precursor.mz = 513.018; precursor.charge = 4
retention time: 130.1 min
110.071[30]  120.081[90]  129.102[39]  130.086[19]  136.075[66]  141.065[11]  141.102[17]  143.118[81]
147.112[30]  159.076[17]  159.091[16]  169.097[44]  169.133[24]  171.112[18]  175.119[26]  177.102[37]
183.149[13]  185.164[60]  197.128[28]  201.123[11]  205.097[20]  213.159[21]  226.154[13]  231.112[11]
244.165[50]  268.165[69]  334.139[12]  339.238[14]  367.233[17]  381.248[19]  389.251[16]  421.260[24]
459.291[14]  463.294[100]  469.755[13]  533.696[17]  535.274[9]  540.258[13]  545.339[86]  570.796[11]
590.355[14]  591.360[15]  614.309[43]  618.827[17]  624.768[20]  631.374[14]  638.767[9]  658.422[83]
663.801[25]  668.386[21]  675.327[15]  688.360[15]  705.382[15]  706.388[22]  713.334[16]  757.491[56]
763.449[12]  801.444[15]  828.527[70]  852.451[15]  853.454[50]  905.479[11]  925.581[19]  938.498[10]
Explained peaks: y(1) at 147.112; y(2) at 244.165; y(4) at 459.291; y(6) at 688.360; y(7) at 801.444; y(8) at 938.498; y(8)++ at 469.755; y(9)++ at 535.274; y(10)++ at 570.796; y(11)++ at 614.309; b(2) at 213.159; y(1)-H2O at 129.102; y(1)-NH3 at 130.086; y(2)-H2O at 226.154; a(2) at 185.164; internal GFE at 334.139; immonium H at 110.071; immonium F at 120.081; immonium Y at 136.075
Possible identities:
1. LVGFEYLSAMHINDSKPK | confident
Modified residues: none | Molecular formula: C93H145N23O27S

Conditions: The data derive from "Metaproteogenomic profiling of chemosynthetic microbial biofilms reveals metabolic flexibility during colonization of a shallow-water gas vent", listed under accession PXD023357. The enzyme used for digestion was trypsin.